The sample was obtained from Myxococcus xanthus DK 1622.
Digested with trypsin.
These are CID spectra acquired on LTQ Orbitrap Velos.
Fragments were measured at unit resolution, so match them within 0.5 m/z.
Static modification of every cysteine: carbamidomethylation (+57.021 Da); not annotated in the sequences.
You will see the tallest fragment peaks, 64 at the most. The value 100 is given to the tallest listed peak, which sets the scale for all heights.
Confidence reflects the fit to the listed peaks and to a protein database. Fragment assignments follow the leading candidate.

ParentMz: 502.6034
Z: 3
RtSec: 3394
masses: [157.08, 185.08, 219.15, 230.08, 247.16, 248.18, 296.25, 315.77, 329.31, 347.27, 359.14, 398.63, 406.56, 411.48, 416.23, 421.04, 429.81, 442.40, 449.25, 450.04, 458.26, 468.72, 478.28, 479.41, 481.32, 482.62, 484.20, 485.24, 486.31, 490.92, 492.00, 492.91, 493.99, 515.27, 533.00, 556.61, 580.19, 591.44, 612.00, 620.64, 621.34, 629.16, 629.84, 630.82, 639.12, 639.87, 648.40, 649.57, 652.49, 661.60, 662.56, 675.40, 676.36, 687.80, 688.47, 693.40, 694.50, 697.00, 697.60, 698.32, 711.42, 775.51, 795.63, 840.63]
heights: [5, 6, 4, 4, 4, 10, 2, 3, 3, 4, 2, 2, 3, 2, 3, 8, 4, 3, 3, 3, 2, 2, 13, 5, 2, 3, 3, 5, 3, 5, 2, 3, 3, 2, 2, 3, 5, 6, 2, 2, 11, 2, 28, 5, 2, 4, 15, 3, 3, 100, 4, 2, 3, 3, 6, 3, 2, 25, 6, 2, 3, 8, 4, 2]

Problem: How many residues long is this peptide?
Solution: 14 amino acid residues.

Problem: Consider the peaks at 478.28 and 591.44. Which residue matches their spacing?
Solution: The residue mass of leucine or isoleucine (L/I) is 113.08, which matches the gap of 113.16.

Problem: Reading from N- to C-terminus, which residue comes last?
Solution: K, that is, lysine.

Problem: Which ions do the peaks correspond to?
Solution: 185.08 -> b2 | 248.18 -> y2 | 429.81 -> b8^2 | 442.40 -> b4 | 458.26 -> b9^2 | 478.28 -> y4 | 479.41 -> y4 iso1 | 591.44 -> y5 | 629.84 -> b12^2 | 648.40 -> y6 | 649.57 -> y6 iso1 | 661.60 -> y12^2 | 693.40 -> b7-18 | 697.00 -> y13^2 | 711.42 -> b7

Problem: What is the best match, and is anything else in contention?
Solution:
  LATRPGDFGLTETK: secure